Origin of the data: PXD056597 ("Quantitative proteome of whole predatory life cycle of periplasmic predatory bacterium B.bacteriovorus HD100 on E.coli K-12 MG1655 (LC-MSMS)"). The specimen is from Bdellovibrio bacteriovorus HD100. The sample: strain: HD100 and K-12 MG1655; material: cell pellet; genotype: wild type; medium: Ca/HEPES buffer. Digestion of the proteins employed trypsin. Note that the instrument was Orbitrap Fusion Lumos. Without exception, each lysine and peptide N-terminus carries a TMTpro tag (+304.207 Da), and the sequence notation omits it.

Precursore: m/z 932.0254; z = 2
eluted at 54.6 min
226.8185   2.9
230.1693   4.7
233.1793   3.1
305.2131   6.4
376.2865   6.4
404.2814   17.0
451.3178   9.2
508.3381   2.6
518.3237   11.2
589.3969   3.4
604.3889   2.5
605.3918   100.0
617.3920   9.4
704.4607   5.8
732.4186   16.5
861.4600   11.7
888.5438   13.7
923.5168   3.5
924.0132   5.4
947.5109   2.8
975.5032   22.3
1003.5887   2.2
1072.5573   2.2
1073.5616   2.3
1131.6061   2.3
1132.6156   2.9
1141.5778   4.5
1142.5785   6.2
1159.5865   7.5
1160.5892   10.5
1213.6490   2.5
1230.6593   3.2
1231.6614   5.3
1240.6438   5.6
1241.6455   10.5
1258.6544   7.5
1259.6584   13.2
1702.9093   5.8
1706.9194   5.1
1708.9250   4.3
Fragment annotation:
451.3178: y1
508.3381: y2
605.3918: y3
704.4607: y4
888.5438: y6
404.2814: b1
518.3237: b2
617.3920: b3
732.4186: b4
861.4600: b5
975.5032: b6
1072.5573: b7
1159.5865: b8
1258.6544: b9
1141.5778: b8-H2O
1240.6438: b9-H2O
376.2865: a1
589.3969: a3
947.5109: a6
1230.6593: a9
923.5168: precursor-NH3^2
305.2131: intact tag
924.0132: precursor-NH3^2 M+1
1073.5616: b7 M+1
1142.5785: b8-H2O M+1
1160.5892: b8 M+1
Peptide call: VNVDENPSVPGK - very high, 99%
Formula: C69[13C]14H137N17[15N]4O26
Theoretical neutral mass: 1862.0395 Da
Explained intensity: 81%
Bond coverage: 11 of 11
Protein's organism: Bdellovibrio bacteriovorus
Residues the ladder does not order: none